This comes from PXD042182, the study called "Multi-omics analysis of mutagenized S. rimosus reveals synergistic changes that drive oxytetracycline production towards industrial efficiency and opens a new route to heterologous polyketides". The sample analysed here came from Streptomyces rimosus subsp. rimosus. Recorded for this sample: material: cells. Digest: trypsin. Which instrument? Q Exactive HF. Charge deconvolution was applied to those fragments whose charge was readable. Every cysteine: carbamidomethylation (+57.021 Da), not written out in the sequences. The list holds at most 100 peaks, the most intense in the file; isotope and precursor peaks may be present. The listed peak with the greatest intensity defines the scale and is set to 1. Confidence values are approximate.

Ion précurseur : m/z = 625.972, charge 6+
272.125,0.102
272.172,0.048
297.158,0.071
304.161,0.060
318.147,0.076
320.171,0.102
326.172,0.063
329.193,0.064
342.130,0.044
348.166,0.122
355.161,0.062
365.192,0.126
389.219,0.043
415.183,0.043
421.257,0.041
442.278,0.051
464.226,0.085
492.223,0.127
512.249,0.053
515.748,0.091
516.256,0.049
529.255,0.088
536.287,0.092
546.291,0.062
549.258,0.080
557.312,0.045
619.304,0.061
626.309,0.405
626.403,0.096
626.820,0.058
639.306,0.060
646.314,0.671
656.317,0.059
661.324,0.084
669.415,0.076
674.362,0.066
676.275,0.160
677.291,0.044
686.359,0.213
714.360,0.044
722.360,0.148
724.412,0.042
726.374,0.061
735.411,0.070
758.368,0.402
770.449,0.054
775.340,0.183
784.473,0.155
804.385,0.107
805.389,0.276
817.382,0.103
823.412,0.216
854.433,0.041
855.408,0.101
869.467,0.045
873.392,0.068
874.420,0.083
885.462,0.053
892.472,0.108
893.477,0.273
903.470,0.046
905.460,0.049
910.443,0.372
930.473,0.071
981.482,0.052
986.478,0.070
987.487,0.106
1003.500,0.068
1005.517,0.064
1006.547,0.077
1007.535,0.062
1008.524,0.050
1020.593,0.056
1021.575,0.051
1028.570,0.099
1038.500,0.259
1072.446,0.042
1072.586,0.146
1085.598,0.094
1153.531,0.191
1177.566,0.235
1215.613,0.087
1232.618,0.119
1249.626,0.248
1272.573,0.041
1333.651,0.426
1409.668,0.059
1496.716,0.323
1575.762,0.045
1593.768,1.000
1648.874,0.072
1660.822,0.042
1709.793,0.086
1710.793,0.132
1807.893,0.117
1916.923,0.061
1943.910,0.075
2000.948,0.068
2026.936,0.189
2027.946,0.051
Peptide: PEQHPLDLPEDHPFGPHTLPYGVFGTADEPERR
Conf.: 90%
Mods: none
Formula: C169H244N46O52
Backbone bonds with an ion: 14 of 32
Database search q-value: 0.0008
Source protein: fumarylacetoacetase (SRIMR7_22005, A0ABY3Z4S6)
Precursor neutral mass: 3749.788 Da
Annotation:
557.312	y4
686.359	y5 +E
515.748	y9++
1177.566	y10 +F
1333.651	y12 +GV
1496.716	y13 +Y
1593.768	y14 +P
1807.893	y16 +TL
355.161	b3 +PEQ
492.223	b4 +H
817.382	b7 +PLD
930.473	b8 +L
1709.793	b15
855.408	b15++
1943.910	b17 +PH
1710.793	b31++
1575.762	y14-H2O
2026.936	b18-H2O
464.226	a4
318.147	internal PYG
326.172	internal PLD
342.130	internal PED
512.249	internal EPER
2027.946	b18-H2O isotope